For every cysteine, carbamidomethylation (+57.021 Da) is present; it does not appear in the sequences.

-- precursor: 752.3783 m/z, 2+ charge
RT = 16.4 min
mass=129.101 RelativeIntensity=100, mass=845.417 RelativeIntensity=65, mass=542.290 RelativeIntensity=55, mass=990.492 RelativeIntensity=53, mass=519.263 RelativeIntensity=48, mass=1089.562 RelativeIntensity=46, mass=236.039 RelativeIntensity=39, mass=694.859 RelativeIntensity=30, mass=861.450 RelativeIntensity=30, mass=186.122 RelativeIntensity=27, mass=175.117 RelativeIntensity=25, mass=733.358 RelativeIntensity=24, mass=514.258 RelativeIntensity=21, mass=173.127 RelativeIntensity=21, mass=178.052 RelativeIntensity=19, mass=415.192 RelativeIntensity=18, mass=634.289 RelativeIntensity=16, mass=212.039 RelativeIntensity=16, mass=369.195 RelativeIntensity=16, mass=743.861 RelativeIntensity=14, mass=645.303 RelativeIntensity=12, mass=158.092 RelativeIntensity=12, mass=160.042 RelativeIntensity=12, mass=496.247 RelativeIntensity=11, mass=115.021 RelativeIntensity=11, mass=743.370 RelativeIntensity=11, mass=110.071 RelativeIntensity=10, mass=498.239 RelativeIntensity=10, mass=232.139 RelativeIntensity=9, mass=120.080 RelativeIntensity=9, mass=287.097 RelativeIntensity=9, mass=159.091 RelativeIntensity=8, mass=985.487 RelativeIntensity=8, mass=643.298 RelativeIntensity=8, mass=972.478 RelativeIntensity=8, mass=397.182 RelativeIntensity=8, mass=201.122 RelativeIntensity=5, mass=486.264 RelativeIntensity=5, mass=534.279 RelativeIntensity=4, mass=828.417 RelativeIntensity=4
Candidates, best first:
1. DGGGKVEKVDTWGR (confident)
Mods: none | Chemical formula: C64H102N20O22 | Cleavages seen: 10 of 13 | Measured neutral mass: 1502.742 Da | Stretches of unproven order: T11-W12
Ion assignments: 175.117: y1+; 232.139: y2+; 519.263: y4+; 634.289: y5+; 733.358: y6+; 861.450: y7+; 990.492: y8+; 1089.562: y9+; 694.859: y13++; 287.097: b4+; 415.192: b5+; 514.258: b6+; 643.298: b7+; 985.487: b10+; 158.092: y1-NH3+; 972.478: y8-H2O+; 397.182: b5-H2O+; 496.247: b6-H2O+; 486.264: a6+; 743.370: precursor-H2O++; 743.861: precursor-NH3++; 186.122: int(GK); 159.091: imm(W)

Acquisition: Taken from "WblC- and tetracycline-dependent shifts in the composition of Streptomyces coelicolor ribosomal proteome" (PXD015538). The sample was taken from Streptomyces coelicolor A3(2). YEME cultures treated with 0.25 µg/ml tetracycline for 2 h; 70S ribosomes purified by sucrose gradient, urea denatured, reduced, alkylated, trypsin digested, C18 cleaned; nanoLC C18 100 min gradient, Q Exactive HCD, label-free quantification in MaxQuant. The sample: strain: A3(2); material: 70S ribosome fraction; genotype: wild type; treatment: untreated. Protein digestion was performed with trypsin. Fragment spectra were generated by HCD and measured on Q Exactive.